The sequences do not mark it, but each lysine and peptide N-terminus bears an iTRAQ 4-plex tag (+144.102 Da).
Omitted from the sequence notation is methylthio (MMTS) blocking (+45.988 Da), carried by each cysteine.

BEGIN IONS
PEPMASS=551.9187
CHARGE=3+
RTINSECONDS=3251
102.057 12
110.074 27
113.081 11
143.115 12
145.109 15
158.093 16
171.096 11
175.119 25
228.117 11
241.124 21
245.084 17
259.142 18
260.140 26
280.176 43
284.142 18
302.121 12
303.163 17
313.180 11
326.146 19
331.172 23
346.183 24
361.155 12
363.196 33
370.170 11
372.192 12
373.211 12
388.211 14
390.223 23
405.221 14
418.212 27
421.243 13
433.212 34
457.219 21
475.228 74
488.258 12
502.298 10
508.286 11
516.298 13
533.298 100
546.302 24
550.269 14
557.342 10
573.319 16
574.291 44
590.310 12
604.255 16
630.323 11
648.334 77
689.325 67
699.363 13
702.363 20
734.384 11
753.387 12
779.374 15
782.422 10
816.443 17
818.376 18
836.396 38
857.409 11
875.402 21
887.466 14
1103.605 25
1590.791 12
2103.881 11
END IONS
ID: DASGVDEGMDGISTR (confidence 99%)
Mass error: -5.5 ppm
Matched intensity: 51%
Protein match: PrkA family serine protein kinase (DN052_10835, A0A2W1KGN2)
Taxon: Acidithiobacillus ferrooxidans
Precursor neutral mass: 1652.734 Da
Order not fixed by the main ion series: G11-I12, S13-T14
Interpreted peaks:
m/z 175.119: y1
m/z 363.196: y3
m/z 533.298: y5
m/z 648.334: y6
m/z 779.374: y7
m/z 836.396: y8
m/z 260.140: b1
m/z 331.172: b2
m/z 418.212: b3
m/z 475.228: b4
m/z 574.291: b5
m/z 689.325: b6
m/z 818.376: b7
m/z 875.402: b8
m/z 158.093: y1-NH3
m/z 259.142: y2-NH3
m/z 630.323: y6-H2O
m/z 457.219: b4-H2O
m/z 546.302: a5
m/z 145.109: intact tag

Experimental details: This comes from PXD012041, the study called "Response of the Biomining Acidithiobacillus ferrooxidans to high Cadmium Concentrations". Species of origin: Acidithiobacillus ferrooxidans ATCC 53993. Recorded for this sample: strain: ATCC 53993; material: cells; itraq mix: control (114), adapted to 100 mM CdSO4 (115), 60 min shock in 75 mM CdSO4 (116). Protein digestion was performed with trypsin. Tandem mass spectra were obtained on TripleTOF 5600.